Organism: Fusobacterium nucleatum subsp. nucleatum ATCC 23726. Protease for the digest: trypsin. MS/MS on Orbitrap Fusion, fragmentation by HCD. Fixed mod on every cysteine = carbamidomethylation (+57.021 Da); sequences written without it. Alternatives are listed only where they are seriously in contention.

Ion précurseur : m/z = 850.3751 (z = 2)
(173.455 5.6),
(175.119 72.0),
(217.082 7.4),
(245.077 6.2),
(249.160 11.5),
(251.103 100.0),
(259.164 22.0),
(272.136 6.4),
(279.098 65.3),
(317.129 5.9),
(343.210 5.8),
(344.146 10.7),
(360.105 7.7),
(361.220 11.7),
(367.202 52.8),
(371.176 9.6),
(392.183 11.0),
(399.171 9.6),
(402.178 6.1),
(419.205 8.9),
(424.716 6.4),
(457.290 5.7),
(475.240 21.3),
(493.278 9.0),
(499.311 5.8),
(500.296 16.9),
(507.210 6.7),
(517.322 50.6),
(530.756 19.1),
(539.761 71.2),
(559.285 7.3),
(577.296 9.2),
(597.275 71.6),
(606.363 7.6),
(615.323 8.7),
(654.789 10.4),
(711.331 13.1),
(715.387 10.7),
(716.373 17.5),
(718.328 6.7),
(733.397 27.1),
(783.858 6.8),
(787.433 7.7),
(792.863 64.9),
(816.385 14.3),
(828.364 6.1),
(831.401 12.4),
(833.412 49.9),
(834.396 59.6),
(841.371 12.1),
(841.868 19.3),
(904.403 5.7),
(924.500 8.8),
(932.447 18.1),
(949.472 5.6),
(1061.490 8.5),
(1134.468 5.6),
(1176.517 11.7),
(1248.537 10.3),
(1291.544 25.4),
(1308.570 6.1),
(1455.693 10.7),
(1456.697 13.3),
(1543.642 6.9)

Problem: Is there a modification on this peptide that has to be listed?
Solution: No reportable modification.

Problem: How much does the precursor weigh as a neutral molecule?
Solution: Using (m/z − 1.00728) × 2, the mass is 1698.736 Da.

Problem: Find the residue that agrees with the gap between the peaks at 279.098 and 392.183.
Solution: They sit 113.085 apart, and that matches leucine or isoleucine (L/I) (residue mass 113.084).

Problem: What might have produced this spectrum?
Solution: DYIDDETDTDSVRR [confident]

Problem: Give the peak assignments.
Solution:
m/z 175.119: y1
m/z 217.082: internal-TD
m/z 245.077: internal-DE
m/z 251.103: a2
m/z 279.098: b2
m/z 343.210: internal-SVR
m/z 344.146: internal-IDD
m/z 360.105: internal-DDE
m/z 392.183: b3
m/z 424.716: y7++
m/z 475.240: y8++
m/z 499.311: y4-H2O
m/z 500.296: y4-NH3
m/z 507.210: b4
m/z 517.322: y4
m/z 530.756: y9-H2O++
m/z 539.761: y9++
m/z 597.275: y10++
m/z 615.323: y5-NH3
m/z 654.789: y11++
m/z 711.331: y12++
m/z 715.387: y6-H2O
m/z 716.373: y6-NH3
m/z 733.397: y6
m/z 783.858: y13-H2O++
m/z 792.863: y13++
m/z 831.401: y7-NH3
m/z 841.371: parent-H2O++
m/z 841.868: parent-NH3++
m/z 932.447: y8-NH3
m/z 949.472: y8
m/z 1061.490: y9-NH3
m/z 1176.517: y10-NH3
m/z 1291.544: y11-NH3
m/z 1308.570: y11